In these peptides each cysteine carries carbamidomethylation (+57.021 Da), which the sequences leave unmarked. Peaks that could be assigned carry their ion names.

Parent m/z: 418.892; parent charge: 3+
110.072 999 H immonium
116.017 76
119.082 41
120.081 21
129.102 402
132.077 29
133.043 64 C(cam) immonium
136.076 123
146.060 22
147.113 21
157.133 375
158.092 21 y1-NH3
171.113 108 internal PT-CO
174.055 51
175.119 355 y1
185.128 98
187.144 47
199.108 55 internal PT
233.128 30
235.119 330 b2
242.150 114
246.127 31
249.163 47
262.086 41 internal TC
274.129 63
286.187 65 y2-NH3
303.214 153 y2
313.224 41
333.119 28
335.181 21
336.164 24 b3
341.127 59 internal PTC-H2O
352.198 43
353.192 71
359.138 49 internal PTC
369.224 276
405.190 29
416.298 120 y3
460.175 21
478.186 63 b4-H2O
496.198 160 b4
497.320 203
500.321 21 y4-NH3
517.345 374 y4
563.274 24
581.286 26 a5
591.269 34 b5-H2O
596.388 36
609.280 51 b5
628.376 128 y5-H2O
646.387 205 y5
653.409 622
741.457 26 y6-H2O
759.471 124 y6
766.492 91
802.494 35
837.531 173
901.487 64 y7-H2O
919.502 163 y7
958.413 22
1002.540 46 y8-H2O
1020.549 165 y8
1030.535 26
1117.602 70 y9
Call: HPTCLETIKR, near certain, 99%
Modifications: only the fixed ones; Formula: C53H91N17O16S; Share of listed intensity explained: 55%; Precursor neutral mass: 1253.654 Da

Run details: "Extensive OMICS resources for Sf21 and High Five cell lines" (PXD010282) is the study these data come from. The study's record names Spodoptera frugiperda and Trichoplusia ni. Recorded for this sample: strain: Sf21; material: cells; extract: tryptic peptides, high pH reversed-phase prefractionated; method: MaxQuant Andromeda peak list, HCD FTMS. The proteins were cleaved with trypsin. Multiply charged fragments may be listed at their singly charged m/z, since the data were charge-deconvoluted.